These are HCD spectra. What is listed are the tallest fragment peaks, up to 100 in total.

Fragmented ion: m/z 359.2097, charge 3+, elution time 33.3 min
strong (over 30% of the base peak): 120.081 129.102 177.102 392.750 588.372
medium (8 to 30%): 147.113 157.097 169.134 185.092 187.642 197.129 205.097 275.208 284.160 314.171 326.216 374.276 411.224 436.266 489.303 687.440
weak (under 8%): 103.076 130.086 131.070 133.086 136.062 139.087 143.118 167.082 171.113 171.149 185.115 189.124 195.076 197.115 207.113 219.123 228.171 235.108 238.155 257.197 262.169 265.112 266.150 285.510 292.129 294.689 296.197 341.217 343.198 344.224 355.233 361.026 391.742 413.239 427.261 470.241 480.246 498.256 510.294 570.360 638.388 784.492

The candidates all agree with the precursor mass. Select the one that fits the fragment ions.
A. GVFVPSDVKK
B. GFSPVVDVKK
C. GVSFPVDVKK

B - GFSPVVDVKK. Compare the matched b and y ions: 6 for A, 14 for B and 8 for C.

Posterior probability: 0.99
Peaks accounted for:
| m/z | ion |
|---|---|
| 177.102 | a2 |
| 120.081 | imm(F) |
| 129.102 | y1-H2O |
| 392.750 | y7++ |
| 588.372 | y5 |
| 687.440 | y6 |
| 169.134 | int. PV-CO |
| 205.097 | b2 |
| 157.097 | int. SP-CO |
| 187.642 | y3++ |
| 489.303 | y4 |
| 185.092 | int. SP |
| 197.129 | int. PV |
| 147.113 | y1 |
| 374.276 | y3 |
| 275.208 | y2 |
| 411.224 | int. PVVD |
| 436.266 | y8++ |
| 314.171 | int. VVD |
| 284.160 | int. SPV |
| 130.086 | y1-NH3 |
| 266.150 | int. SPV-H2O |
| 228.171 | int. VK |
| 292.129 | b3 |
| 510.294 | int. PVVDV |
| 167.082 | int. SP-H2O |
| 470.241 | b5-H2O |
| 207.113 | int. FS-CO |
| 784.492 | y7 |
| 257.197 | y2-H2O |
| 427.261 | y8-H2O++ |
| 344.224 | y6++ |
| 570.360 | y5-H2O |
| 262.169 | y7+++ |
| 413.239 | int. VVDV |
| 296.197 | int. PVV |
| 235.108 | int. FS |
| 343.198 | int. DVK |
| 638.388 | int. PVVDVK |
| 294.689 | y5++ |